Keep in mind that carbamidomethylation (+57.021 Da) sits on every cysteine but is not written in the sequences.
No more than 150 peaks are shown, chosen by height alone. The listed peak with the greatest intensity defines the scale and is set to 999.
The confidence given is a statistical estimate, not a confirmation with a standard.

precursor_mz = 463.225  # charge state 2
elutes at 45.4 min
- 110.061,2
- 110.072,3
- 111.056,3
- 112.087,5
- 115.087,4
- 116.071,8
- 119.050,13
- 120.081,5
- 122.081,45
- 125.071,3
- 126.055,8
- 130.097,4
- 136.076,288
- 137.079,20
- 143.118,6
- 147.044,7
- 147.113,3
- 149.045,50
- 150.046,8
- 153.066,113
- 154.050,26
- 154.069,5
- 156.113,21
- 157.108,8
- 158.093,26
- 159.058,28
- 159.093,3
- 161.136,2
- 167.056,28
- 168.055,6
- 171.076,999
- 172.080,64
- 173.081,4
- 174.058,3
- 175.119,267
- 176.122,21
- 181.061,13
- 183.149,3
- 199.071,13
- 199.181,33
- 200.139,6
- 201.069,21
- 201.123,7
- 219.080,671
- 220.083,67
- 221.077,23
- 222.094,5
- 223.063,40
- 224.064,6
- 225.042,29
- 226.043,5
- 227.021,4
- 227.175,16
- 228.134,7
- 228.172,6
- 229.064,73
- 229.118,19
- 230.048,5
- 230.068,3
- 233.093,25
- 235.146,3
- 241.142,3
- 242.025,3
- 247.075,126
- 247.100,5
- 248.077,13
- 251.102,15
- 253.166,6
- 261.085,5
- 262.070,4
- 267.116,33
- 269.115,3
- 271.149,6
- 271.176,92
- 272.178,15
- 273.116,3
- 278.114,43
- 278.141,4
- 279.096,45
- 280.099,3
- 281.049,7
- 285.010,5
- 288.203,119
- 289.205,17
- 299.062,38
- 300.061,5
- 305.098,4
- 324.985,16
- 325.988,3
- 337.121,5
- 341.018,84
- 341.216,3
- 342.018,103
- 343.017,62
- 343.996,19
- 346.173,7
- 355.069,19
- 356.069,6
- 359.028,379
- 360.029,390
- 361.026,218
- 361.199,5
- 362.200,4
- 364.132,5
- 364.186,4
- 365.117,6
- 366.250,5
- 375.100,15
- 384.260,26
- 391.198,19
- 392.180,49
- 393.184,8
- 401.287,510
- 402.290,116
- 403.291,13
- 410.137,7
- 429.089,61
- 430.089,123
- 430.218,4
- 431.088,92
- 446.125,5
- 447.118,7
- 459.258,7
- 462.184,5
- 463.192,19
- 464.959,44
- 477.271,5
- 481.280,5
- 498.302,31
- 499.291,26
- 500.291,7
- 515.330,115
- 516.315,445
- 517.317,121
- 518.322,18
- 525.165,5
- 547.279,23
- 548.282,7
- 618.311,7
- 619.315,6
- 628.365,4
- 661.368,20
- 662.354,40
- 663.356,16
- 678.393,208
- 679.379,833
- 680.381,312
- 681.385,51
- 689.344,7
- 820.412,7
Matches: {"DMYN(deam)IIR": "almost certain"}
Modifications: deamidation on N4; Formula: C40H64N10O13S; Bonds covered: 5 of 6; Source protein: Holocytochrome c-type synthase (HCCS, P53701); Taxon: Homo sapiens
Peak identities: 112.087 = R-NH3 immonium | 136.076 = Y immonium | 137.079 = Y immonium isotope | 157.108 = y1-H2O | 158.093 = y1-NH3 | 175.119 = y1 | 176.122 = y1 isotope | 199.181 = internal II-CO | 201.123 = internal N(deam)I-CO | 219.080 = a2 | 220.083 = a2 isotope | 227.175 = internal II | 229.064 = b2-H2O | 229.118 = internal N(deam)I | 230.068 = b2-H2O isotope | 247.075 = b2 | 248.077 = b2 isotope | 251.102 = internal YN(deam)-CO | 271.176 = y2-NH3 | 272.178 = y2-NH3 isotope | 279.096 = internal YN(deam) | 280.099 = internal YN(deam) isotope | 288.203 = y2 | 289.205 = y2 isotope | 384.260 = y3-NH3 | 392.180 = internal YN(deam)I | 393.184 = internal YN(deam)I isotope | 401.287 = y3 | 402.290 = y3 isotope | 403.291 = y3 2nd isotope | 410.137 = b3 | 498.302 = y4-H2O | 499.291 = y4-NH3 | 500.291 = y4-NH3 isotope | 516.315 = y4 | 517.317 = y4 isotope | 518.322 = y4 2nd isotope | 525.165 = b4 | 662.354 = y5-NH3 | 663.356 = y5-NH3 isotope | 679.379 = y5 | 680.381 = y5 isotope | 681.385 = y5 2nd isotope

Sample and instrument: The sample was sourced from Homo sapiens. Proteins were digested with trypsin. The peptide ions were fragmented by HCD.